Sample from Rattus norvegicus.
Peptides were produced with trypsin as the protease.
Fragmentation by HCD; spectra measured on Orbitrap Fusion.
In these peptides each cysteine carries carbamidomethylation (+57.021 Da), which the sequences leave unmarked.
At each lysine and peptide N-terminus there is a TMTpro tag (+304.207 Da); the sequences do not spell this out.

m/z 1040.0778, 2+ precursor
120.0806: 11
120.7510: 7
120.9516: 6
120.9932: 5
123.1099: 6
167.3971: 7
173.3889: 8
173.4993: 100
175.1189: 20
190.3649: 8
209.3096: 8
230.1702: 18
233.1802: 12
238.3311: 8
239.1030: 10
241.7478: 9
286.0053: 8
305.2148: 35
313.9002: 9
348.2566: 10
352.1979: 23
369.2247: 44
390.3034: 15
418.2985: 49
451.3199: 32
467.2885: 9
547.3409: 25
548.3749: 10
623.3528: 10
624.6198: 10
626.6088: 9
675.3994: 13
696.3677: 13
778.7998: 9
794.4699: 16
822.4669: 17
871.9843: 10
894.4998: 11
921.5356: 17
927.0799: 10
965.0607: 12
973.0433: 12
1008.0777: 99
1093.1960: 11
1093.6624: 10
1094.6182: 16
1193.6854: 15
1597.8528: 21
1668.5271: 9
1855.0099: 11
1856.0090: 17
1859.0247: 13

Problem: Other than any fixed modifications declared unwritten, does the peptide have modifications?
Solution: Reportable modification: yes; oxidation on M9.

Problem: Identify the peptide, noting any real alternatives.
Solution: LEQFVSILM(ox)ESIPPR
Confidence in the match: very strong
Alternatives: none in contention

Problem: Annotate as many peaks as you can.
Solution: imm. F 120.0806, y1 175.1189, whole tag 305.2148, y3-NH3 352.1979, y3 369.2247, a1 390.3034, b1 418.2985, b2 547.3409, b3 675.3994, a4 794.4699, b4 822.4669, y8-CH4SO 894.4998, b5 921.5356, precursor-CH4SO 2+ 1008.0777, y10-CH4SO 1094.6182, y11-CH4SO 1193.6854, b11 1597.8528

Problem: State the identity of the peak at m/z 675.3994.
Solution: The m/z 675.3994 peak is b3, meaning the first 3 residues (LEQ), charge 1+.

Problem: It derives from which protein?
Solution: Purine nucleoside phosphorylase (Pnp, P85973), residues 271 to 285.